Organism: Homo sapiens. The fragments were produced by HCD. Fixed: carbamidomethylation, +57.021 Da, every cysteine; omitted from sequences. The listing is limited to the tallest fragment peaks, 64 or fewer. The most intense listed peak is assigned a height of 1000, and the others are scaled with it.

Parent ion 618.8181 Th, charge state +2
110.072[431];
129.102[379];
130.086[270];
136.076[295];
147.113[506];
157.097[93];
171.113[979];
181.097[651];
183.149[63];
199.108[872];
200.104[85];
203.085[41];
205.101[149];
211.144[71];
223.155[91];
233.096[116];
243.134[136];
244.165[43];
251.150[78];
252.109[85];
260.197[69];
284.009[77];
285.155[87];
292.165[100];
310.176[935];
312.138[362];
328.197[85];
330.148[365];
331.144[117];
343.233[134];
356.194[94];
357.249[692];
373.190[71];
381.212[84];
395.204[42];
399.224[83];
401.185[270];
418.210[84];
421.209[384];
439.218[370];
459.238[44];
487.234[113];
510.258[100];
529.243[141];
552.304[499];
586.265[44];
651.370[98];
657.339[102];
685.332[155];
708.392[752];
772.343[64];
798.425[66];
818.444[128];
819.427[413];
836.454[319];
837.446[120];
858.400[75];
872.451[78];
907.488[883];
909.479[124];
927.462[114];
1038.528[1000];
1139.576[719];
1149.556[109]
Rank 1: PTMAQGVLEYK (about even, 50%) or PTMAQGVIEYK (about even, 50%)
Leucine and isoleucine cannot be told apart here.
Peak labels for the leading candidate: 147.113 [y1] | 310.176 [y2] | 439.218 [y3] | 552.304 [y4] | 651.370 [y5] | 708.392 [y6] | 836.454 [y7] | 907.488 [y8] | 1038.528 [y9] | 1139.576 [y10] | 199.108 [b2] | 330.148 [b3] | 401.185 [b4] | 529.243 [b5] | 586.265 [b6] | 685.332 [b7] | 798.425 [b8] | 927.462 [b9] | 129.102 [y1-H2O] | 130.086 [y1-NH3] | 292.165 [y2-H2O] | 421.209 [y3-H2O] | 818.444 [y7-H2O] | 819.427 [y7-NH3] | 181.097 [b2-H2O] | 312.138 [b3-H2O] | 171.113 [a2] | 373.190 [a4] | 657.339 [a7] | 157.097 [int(GV)] | 200.104 [int(AQ)] | 203.085 [int(MA)] | 205.101 [int(TM-CO)] | 233.096 [int(TM)] | 243.134 [int(LE)] | 285.155 [int(QGV)] | 331.144 [int(MAQ)] | 356.194 [int(AQGV)] | 399.224 [int(GVLE)] | 136.076 [immonium Y]